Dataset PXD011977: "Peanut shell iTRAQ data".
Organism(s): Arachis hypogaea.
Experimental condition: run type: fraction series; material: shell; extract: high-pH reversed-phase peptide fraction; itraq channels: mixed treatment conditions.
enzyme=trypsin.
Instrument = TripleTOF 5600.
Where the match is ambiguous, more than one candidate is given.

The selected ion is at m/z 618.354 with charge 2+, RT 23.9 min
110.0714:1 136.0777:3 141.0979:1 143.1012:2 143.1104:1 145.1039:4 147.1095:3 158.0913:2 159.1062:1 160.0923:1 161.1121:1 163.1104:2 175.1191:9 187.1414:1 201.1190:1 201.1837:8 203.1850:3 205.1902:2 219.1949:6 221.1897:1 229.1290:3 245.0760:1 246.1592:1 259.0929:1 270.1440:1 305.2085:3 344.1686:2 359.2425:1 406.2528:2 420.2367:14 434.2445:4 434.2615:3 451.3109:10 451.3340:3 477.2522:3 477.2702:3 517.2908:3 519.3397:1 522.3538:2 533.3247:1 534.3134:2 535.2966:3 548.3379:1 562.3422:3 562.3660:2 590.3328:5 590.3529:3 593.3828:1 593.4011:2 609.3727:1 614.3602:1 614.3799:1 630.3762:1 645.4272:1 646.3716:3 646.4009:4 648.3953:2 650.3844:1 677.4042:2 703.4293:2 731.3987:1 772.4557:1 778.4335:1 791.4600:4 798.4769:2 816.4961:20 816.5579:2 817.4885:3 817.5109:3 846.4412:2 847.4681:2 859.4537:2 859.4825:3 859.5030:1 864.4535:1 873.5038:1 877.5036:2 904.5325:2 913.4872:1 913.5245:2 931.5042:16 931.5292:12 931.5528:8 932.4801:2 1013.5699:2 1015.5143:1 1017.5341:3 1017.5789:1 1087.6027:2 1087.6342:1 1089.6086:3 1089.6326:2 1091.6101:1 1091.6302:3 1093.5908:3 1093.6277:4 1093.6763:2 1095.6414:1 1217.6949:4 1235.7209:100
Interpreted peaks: 175.1191 -> y1, 246.1592 -> y2, 359.2425 -> y3, 646.4009 -> y6, 816.4961 -> y8, 420.2367 -> b1, 477.2522 -> b2, 590.3529 -> b3, 703.4293 -> b4, 877.5036 -> b6, 158.0913 -> y1-NH3, 229.1290 -> y2-NH3, 798.4769 -> y8-H2O, 772.4557 -> b5-H2O, 859.4825 -> b6-H2O, 562.3422 -> a3, 609.3727 -> precursor-H2O^2+
Hits:
1) [iTRAQ8plex]-DGILSSLAR 99%
Molecular formula: C46[13C]7H94N15[15N]O17 | Calculated monoisotopic mass: 1234.7188 Da | Matched intensity: 19% | Residues the ladder does not order: none